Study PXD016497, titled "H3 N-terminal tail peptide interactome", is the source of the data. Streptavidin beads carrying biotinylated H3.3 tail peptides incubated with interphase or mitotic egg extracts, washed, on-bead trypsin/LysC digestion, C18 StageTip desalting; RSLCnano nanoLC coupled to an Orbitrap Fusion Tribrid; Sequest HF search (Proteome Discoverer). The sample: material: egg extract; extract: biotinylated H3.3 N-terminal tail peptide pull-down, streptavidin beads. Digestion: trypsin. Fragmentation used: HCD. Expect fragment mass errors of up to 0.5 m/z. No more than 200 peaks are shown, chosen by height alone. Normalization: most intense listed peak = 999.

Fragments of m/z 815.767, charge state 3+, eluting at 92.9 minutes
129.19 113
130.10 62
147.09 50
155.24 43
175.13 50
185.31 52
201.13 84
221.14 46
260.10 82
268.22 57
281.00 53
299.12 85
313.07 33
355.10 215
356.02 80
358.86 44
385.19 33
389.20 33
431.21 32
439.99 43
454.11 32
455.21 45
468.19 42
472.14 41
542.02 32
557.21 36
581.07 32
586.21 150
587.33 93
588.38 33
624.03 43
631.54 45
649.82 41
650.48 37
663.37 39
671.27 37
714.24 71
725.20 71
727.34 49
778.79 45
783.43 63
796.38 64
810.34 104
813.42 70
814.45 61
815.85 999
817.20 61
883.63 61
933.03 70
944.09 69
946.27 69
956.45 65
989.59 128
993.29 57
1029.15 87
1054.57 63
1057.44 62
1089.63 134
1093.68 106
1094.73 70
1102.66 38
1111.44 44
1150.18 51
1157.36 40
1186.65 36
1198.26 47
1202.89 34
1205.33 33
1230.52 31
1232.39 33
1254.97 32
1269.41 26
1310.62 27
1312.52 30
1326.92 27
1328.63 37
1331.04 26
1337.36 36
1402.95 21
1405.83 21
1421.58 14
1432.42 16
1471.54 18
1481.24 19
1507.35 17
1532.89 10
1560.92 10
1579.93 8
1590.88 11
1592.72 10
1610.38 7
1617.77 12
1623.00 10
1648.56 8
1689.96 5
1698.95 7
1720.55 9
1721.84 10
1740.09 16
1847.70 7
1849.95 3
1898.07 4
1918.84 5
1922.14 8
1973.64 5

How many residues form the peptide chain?
22 amino acid residues.

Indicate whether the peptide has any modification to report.
No, there is none to report.

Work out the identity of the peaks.
y1 147.09
y2 260.10
y3 389.20
y16 1849.95
y17++ 989.59
y19++ 1089.63
y21+++ 783.43
b3 268.22
b5 468.19
b6++ 299.12
b7 725.20
b13++ 714.24
b15+++ 557.21
b17++ 944.09
b18++ 993.29
b19++ 1029.15
b20++ 1093.68
b21++ 1150.18
b16-H2O 1721.84

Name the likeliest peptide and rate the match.
PGIAEKESELSERIEAFVAELK
Conf.: 0.99

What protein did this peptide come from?
Translation initiation factor eIF2B subunit beta (XELAEV_18041372mg, A0A974H502), residues 2 to 23.

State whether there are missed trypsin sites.
2 (after K6 and R13).